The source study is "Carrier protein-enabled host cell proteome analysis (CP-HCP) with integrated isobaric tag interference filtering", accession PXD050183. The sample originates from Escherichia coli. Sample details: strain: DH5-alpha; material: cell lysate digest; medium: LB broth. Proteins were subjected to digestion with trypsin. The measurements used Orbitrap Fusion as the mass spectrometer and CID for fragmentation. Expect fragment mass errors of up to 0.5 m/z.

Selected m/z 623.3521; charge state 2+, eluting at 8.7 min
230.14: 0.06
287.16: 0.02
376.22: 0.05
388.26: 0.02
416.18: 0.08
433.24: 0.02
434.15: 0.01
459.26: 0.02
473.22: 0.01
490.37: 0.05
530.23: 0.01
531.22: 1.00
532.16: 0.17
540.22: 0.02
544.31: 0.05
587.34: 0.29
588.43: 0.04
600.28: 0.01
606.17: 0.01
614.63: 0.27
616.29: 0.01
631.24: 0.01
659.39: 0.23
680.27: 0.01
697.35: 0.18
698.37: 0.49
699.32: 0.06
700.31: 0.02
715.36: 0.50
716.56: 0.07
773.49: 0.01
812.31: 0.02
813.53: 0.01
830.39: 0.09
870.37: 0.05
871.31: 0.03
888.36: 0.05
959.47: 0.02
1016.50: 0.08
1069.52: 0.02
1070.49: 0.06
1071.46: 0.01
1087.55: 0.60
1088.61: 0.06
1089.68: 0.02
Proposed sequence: (+229.16)-GEDQPNK(+229.16) (confidence 99%)
PTMs: a TMT 6/10/11-plex tag on the N-terminus and a TMT 6/10/11-plex tag on K7; Molecular formula: C47[13C]8H90N12[15N]2O18; Backbone bonds with an ion: 6 of 6; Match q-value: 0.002; Protein: Fructose-bisphosphate aldolase class 2 (fbaA, P0AB72); Position in protein: 320-326; Organism: Escherichia coli
Peak assignments: b3+ (531.22), y4+ (715.36), y4-NH3+ (698.37), y3+ (587.34), parent-H2O++ (614.63), b4+ (659.39), y4-H2O+ (697.35), b3+ isotope (532.16), y5+ (830.39), b2+ (416.18), y4+ isotope (716.56), y4-NH3+ isotope (699.32), y1+ (376.22), y2+ (490.37), b6+ (870.37), y3+ isotope (588.43), b6+ isotope (871.31), a2+ (388.26), y6+ (959.47), b1+ (287.16)